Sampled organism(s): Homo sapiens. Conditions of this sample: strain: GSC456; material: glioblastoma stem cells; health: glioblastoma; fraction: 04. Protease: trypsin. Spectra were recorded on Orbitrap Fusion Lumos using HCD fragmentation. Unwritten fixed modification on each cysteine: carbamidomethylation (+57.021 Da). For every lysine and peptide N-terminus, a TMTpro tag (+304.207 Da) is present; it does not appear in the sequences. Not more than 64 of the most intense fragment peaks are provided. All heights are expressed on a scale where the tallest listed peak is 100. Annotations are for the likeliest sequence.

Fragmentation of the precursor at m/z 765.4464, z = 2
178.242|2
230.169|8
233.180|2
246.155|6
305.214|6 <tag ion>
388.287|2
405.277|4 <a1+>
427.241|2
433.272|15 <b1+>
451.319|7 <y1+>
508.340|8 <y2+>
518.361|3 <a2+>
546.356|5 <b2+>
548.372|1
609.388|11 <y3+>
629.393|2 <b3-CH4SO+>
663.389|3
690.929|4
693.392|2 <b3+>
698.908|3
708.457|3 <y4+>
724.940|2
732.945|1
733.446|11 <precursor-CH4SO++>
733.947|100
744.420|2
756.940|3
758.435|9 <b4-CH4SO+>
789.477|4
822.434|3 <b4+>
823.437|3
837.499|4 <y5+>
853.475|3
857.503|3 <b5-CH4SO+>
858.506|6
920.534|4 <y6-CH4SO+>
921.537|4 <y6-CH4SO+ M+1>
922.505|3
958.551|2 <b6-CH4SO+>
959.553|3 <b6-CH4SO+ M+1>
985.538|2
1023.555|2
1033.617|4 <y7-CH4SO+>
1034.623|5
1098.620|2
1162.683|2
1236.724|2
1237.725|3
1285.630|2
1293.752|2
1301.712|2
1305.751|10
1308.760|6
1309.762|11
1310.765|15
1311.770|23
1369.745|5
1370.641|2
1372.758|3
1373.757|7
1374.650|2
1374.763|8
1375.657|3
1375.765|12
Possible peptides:
  QLM[Oxidation]EVTGK	very high, 99%
Chemical formula: C54[13C]14H118N12[15N]4O20S
Monoisotopic mass: 1528.8780 Da
Explained intensity: 28%
Backbone bonds with an ion: 7 of 7
Source protein: Ubiquitin-associated protein 2 (UBAP2, Q5T6F2)
Protein positions: 59-66
Species: Homo sapiens
Measured neutral mass: 1528.878 Da